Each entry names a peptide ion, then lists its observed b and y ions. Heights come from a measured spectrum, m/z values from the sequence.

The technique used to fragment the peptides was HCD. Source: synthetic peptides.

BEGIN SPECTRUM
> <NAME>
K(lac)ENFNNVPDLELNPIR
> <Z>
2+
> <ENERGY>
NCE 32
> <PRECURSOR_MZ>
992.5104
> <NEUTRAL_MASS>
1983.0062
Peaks
[175.119,20] y1
[288.203,4] y2
[330.166,19] b2
[385.256,26] y3
[444.209,27] b3
[499.299,13] y4
[591.277,15] b4
[612.383,11] y5
[640.354,1] y11^2+
[705.320,4] b5
[741.425,12] y6
[743.365,3] b12^2+
[819.363,1] b6
[854.509,17] y7
[918.432,6] b7
[969.536,1] y8
[1066.589,100] y9
[1165.658,14] y10
[1279.700,2] y11
[1393.743,9] y12
[1540.812,3] y13
[1654.855,1] y14
[1783.897,1] y15
[1809.902,1] b15
END SPECTRUM

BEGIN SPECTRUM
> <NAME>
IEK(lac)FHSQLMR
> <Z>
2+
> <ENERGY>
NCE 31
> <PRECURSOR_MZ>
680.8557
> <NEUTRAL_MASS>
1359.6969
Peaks
[175.119,56] y1
[243.134,24] b2
[306.159,12] y2
[364.192,12] b5^2+
[386.200,26] y6^2+
[419.243,17] y3
[443.250,58] b3
[459.734,14] y7^2+
[471.738,1] b7^2+
[528.280,1] b8^2+
[547.302,17] y4
[559.792,76] y8^2+
[590.318,5] b4
[624.314,56] y9^2+
[634.334,80] y5
[727.377,11] b5
[771.393,100] y6
[814.409,6] b6
[918.461,86] y7
[942.468,3] b7
[1055.552,5] b8
[1118.578,41] y8
[1186.593,2] b9
[1247.620,14] y9
END SPECTRUM

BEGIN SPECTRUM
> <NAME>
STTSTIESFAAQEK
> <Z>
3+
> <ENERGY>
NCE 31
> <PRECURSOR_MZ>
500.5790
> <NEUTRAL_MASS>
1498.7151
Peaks
[147.113,69] y1
[189.087,14] b2
[276.155,18] y2
[290.135,6] b3
[347.182,7] y6^2+
[404.214,6] y3
[475.251,46] y4
[478.214,13] b5
[546.288,100] y5
[591.298,4] b6
[693.357,15] y6
[780.389,23] y7
[807.373,5] b8
[909.431,13] y8
[1022.515,2] y9
END SPECTRUM

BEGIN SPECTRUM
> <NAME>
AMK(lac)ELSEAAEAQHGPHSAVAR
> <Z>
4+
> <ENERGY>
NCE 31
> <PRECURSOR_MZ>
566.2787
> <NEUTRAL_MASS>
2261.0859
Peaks
[175.119,25] y1
[203.085,13] b2
[246.156,5] y2
[311.167,1] y9^3+
[320.680,3] y6^2+
[345.224,3] y3
[366.683,3] b6^2+
[369.206,1] y7^2+
[377.532,1] y11^3+
[397.717,15] y8^2+
[403.201,42] b3
[416.262,8] y4
[420.546,3] y12^3+
[431.205,3] b7^2+
[444.225,8] y13^3+
[466.246,37] y9^2+
[467.904,11] y14^3+
[503.294,22] y5
[509.237,5] b14^3+
[510.918,6] y15^3+
[530.276,8] y10^2+
[532.244,19] b4
[539.929,4] y16^3+
[565.794,100] y11^2+
[577.624,16] y17^3+
[587.274,1] b16^3+
[620.638,3] y18^3+
[630.316,56] y12^2+
[640.353,3] y6
[645.328,6] b5
[665.834,72] y13^2+
[687.343,28] y19^3+
[701.353,49] y14^2+
[732.360,3] b6
[737.405,10] y7
[763.351,2] b14^2+
[765.874,16] y15^2+
[794.427,31] y8
[809.390,56] y16^2+
[861.402,7] b7
[865.932,24] y17^2+
[930.453,5] y18^2+
[931.486,22] y9
[932.439,2] b8
[1003.477,2] b9
[1059.544,7] y10
[1330.661,1] y13
END SPECTRUM

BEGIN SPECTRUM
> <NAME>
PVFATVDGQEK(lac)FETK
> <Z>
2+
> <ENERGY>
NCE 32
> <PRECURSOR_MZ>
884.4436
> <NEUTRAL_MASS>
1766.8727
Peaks
[147.113,13] y1
[197.128,100] b2
[248.160,15] y2
[344.197,45] b3
[377.203,9] y3
[415.234,27] b4
[516.282,13] b5
[524.271,20] y4
[577.272,1] y9^2+
[615.350,3] b6
[626.806,2] y10^2+
[724.388,17] y5
[730.377,9] b7
[786.383,1] y13^2+
[787.398,1] b8
[853.430,15] y6
[915.457,2] b9
[981.489,1] y7
[1038.510,27] y8
[1044.500,4] b10
[1153.537,36] y9
[1244.616,1] b11
[1252.606,23] y10
[1353.653,22] y11
[1391.684,1] b12
[1424.690,15] y12
[1520.727,1] b13
[1571.759,15] y13
[1670.827,1] y14
END SPECTRUM

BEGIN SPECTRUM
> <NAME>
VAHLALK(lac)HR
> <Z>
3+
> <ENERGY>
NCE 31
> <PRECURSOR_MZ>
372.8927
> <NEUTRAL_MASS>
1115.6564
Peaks
[156.593,32] y2^2+
[171.113,26] b2
[175.119,59] y1
[256.651,13] y3^2+
[308.172,29] b3
[312.178,64] y2
[313.193,35] y4^2+
[348.711,30] y5^2+
[405.253,41] y6^2+
[421.256,12] b4
[471.780,1] b8^2+
[473.783,100] y7^2+
[492.293,24] b5
[509.301,76] y8^2+
[512.294,53] y3
[605.377,5] b6
[625.378,32] y4
[696.415,96] y5
[805.493,3] b7
[809.499,77] y6
END SPECTRUM

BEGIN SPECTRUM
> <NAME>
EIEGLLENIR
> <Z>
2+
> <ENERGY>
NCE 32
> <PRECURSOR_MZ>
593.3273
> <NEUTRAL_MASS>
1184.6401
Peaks
[175.119,64] y1
[243.134,34] b2
[288.203,16] y2
[322.690,7] y5^2+
[372.177,8] b3
[402.246,24] y3
[429.198,21] b4
[528.806,1] y9^2+
[531.289,70] y4
[542.282,6] b5
[644.373,100] y5
[757.457,21] y6
[784.409,2] b7
[814.478,93] y7
[943.521,96] y8
END SPECTRUM

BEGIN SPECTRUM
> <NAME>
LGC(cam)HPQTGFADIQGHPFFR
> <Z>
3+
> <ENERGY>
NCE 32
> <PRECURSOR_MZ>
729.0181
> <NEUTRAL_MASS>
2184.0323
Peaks
[171.113,9] b2
[175.119,59] y1
[283.658,1] y4^2+
[322.187,16] y2
[331.143,15] b3
[352.187,22] y5^2+
[380.698,12] y6^2+
[426.195,4] b8^2+
[444.727,13] y7^2+
[468.202,40] b4
[469.256,5] y3
[499.729,3] b9^2+
[501.269,13] y8^2+
[535.248,1] b10^2+
[565.255,6] b5
[566.309,100] y4
[592.761,25] b11^2+
[594.301,12] y10^2+
[649.303,1] b12^2+
[693.314,15] b6
[703.367,26] y5
[760.389,44] y6
[810.373,18] b15^2+
[810.900,5] y14^2+
[859.426,44] y15^2+
[888.448,27] y7
[927.955,1] y16^2+
[998.451,10] b9
[1001.532,17] y8
[1036.481,1] y18^2+
[1069.488,14] b10
[1116.558,11] y9
[1184.515,52] b11
[1187.596,5] y10
[1297.599,9] b12
[1391.686,2] y12
[1425.658,1] b13
[1482.679,6] b14
[1492.733,6] y13
END SPECTRUM